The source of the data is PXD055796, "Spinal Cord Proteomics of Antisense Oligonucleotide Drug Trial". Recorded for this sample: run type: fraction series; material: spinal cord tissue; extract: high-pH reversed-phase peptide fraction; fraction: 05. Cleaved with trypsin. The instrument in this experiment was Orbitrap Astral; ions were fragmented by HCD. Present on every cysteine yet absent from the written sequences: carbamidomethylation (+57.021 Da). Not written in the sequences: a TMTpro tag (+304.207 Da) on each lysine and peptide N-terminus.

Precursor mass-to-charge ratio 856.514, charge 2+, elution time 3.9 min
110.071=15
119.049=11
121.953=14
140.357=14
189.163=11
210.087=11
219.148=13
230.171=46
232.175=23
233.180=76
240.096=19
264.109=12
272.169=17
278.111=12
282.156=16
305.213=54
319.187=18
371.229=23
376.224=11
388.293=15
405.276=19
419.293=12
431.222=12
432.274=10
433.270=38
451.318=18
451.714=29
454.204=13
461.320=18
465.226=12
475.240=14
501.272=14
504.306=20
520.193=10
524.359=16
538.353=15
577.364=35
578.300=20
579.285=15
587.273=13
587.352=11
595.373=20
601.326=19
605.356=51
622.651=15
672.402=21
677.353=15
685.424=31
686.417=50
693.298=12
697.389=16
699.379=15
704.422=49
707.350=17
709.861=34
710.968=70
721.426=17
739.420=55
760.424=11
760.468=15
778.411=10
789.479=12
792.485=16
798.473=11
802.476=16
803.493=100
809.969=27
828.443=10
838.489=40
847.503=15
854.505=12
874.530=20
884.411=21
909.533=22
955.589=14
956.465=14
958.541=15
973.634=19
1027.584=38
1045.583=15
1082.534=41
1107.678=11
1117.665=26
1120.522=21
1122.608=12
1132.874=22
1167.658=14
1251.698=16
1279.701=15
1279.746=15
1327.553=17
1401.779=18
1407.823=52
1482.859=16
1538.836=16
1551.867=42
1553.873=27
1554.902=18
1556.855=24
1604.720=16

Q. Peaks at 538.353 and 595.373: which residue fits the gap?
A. Measured gap 57.020 versus residue mass 57.021: a match to glycine (G).

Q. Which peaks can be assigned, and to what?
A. 451.32 -> y1 +K, 538.35 -> y2 +S, 595.37 -> y3 +G, 739.42 -> y5 +GS, 838.49 -> y6 +V, 909.53 -> y7 +A, 1107.68 -> y9 +VV, 1279.75 -> y11 +AT, 433.27 -> b1 +Q, 504.31 -> b2 +A, 605.36 -> b3 +T, 704.42 -> b4 +V, 803.49 -> b5 +V, 874.53 -> b6 +A, 1117.67 -> b9 +VGS, 721.43 -> y5-H2O, 587.35 -> b3-H2O, 686.42 -> b4-H2O, 955.59 -> b7-H2O, 405.28 -> a1, 577.36 -> a3, 847.50 -> prec-H2O(2+), 371.23 -> internal ATVV, 305.21 -> whole tag

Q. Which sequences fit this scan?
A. QATVVAVGSGSK
ID confidence: secure
Other contenders: none

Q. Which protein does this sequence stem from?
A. 10 kDa heat shock protein, mitochondrial (HSPE1, P61604), residues 43 to 54.

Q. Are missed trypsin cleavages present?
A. The peptide contains none.

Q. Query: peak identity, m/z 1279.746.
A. You are looking at y11 at m/z 1279.746, which corresponds to the last 11 residues (ATVVAVGSGSK), charge 1+.

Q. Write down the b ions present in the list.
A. b1, b2, b3, b4, b5, b6 and b9.